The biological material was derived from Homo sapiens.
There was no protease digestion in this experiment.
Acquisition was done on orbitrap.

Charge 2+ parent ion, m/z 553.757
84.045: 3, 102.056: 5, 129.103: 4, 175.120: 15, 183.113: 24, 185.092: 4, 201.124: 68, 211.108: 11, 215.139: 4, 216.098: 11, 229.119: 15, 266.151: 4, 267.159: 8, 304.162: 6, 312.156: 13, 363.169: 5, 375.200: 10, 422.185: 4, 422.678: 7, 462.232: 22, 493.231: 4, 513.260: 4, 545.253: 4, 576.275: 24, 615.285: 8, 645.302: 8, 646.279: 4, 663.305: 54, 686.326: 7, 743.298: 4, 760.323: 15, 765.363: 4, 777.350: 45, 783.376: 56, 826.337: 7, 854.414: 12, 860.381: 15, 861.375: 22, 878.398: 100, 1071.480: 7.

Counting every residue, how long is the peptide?
10 residues in total.

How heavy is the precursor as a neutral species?
M = (m/z − 1.00728) × 2 = 1105.499 Da.

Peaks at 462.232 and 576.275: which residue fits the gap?
That is a gap of 114.043, so it matches asparagine (N) (residue mass 114.043).

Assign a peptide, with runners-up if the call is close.
EVTNSNSAER [secure, 99%]

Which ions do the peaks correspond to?
immonium E-H2O: 84.045
a(1): 102.056
y(1): 175.120
a(2): 201.124
b(2)-H2O: 211.108
internal TN: 216.098
b(2): 229.119
y(2): 304.162
b(3)-H2O: 312.156
y(3): 375.200
y(4): 462.232
y(5): 576.275
y(6)-H2O: 645.302
y(6)-NH3: 646.279
y(6): 663.305
y(7)-NH3: 760.323
y(7): 777.350
y(8)-H2O: 860.381
y(8)-NH3: 861.375
y(8): 878.398

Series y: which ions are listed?
y1, y2, y3, y4, y5, y6, y7 and y8.

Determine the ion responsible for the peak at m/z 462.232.
The signal at m/z 462.232 corresponds to y(4), namely the last 4 residues (SAER), charge 1+.